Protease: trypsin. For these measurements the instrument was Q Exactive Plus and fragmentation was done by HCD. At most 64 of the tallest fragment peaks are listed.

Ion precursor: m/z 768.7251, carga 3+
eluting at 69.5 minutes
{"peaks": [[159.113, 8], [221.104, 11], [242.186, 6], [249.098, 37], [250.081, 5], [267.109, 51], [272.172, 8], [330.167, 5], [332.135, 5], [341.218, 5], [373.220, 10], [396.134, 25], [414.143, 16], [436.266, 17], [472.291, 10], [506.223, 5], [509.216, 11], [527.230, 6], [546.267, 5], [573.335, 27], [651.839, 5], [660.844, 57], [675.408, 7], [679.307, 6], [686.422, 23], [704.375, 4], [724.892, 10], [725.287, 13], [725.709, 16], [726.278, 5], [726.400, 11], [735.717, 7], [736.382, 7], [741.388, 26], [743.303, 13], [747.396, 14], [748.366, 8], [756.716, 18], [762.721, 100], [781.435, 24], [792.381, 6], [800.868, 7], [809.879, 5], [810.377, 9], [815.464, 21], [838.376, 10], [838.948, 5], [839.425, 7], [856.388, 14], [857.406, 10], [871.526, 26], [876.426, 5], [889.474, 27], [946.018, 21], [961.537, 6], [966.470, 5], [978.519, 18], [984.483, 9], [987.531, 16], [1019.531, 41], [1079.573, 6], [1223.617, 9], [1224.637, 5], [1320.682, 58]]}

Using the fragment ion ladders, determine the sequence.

The precursor's neutral mass is 2303.153 Da, given m/z 768.7251 and charge 3+.

Here is the y series, read from the C-terminus and starting from water plus a proton (19.018):
y2 272.172: +253.154 = maybe P + R; order not shown
y3 373.220: +101.048 = T
y4 472.291: +99.071 = V
y5 573.335: +101.044 = T
y6 686.422: +113.087 = L/I
y7 815.464: +129.042 = E
y8 978.519: +163.055 = Y
y9 1079.573: +101.054 = T
y11 1223.617: +144.044 = maybe G + S; order not shown
y12 1320.682: +97.065 = P
What remains between the final y ion and the whole peptide (MH+)? 983.48 = an unassigned stretch

b series, N-terminal residue first, counted from a proton (1.007):
b2 267.109: +266.102 = maybe E + H; order not shown
b3 414.143: +147.034 = M(+15.99)
b4 527.230: +113.087 = L/I
b6 743.303: +216.073 = maybe D + T, or E + S; order not shown
b7 856.388: +113.085 = L/I
b8 984.483: +128.095 = K

The steps fix (266.102 Da)M[+15.9949]L(216.073 Da)LKP(144.044 Da)TYELTVT(253.154 Da), where a mass stands for residues that they leave open. Leu and Ile weigh the same, so both are written L.

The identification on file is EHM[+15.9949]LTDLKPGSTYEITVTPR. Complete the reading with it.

- EH: calculated 266.102, observed 266.102
- TD: calculated 216.075, observed 216.073
- GS: calculated 144.053, observed 144.044
- PR: calculated 253.154, observed 253.154
The peptide's calculated mass is 2303.147 Da.

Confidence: 0.99
Peak labels:
272.172 y_2
373.220 y_3
472.291 y_4
573.335 y_5
686.422 y_6
815.464 y_7
978.519 y_8
1079.573 y_9
1223.617 y_11
1320.682 y_12
660.844 y_12^2+
724.892 y_13^2+
781.435 y_14^2+
838.948 y_15^2+
889.474 y_16^2+
946.018 y_17^2+
1019.531 y_18^2+
725.709 y_19^3+
267.109 b_2
414.143 b_3
527.230 b_4
743.303 b_6
856.388 b_7
984.483 b_8
809.879 b_14^2+
966.470 b_17^2+
651.839 y_12-H2O^2+
987.531 y_18-CH4SO^2+
249.098 b_2-H2O
396.134 b_3-H2O
509.216 b_4-H2O
679.307 b_6-CH4SO
725.287 b_6-H2O
838.376 b_7-H2O
800.868 b_14-H2O^2+
857.406 b_15-H2O^2+
747.396 parent-CH4SO^3+
762.721 parent-H2O^3+
242.186 internal-LK
330.167 internal-LTD
506.223 internal-PGSTY
810.377 b_14^2+ M+1